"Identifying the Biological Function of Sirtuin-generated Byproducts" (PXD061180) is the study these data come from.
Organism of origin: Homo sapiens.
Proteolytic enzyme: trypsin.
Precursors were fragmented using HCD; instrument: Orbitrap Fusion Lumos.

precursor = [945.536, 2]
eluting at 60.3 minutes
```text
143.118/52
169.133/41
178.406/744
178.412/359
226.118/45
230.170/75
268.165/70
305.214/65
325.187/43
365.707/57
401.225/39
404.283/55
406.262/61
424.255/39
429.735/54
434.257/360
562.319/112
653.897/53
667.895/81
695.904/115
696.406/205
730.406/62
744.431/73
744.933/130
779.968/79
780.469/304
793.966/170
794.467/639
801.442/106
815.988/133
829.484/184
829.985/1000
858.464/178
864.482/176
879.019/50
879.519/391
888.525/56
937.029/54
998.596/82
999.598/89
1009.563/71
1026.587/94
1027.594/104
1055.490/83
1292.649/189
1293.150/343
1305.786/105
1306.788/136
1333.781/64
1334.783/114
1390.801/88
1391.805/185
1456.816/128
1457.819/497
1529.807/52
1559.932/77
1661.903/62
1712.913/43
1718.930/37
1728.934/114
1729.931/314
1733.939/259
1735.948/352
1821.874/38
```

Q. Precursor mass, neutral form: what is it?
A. The calculation (m/z − 1.00728) × 2 returns 1889.057 Da.

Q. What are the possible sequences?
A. (+304.21)-EPERPLPPLGPVAVD
Confidence in the match: 0.99
Next best: none

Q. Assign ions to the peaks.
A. 864.482 (y9+) | 1456.816 (y14+) | 434.257 (b1+) | 1026.587 (b6+) | 562.319 (b7++) | 1333.781 (b9+) | 1390.801 (b10+) | 695.904 (b10++) | 744.431 (b11++) | 793.966 (b12++) | 829.484 (b13++) | 879.019 (b14++) | 1009.563 (b6-NH3+) | 406.262 (a1+) | 998.596 (a6+) | 1305.786 (a9+) | 937.029 (parent-NH3++) | 305.214 (tag ion) | 744.933 (b11++ isotope) | 999.598 (a6+ isotope) | 1027.594 (b6+ isotope) | 1306.788 (a9+ isotope)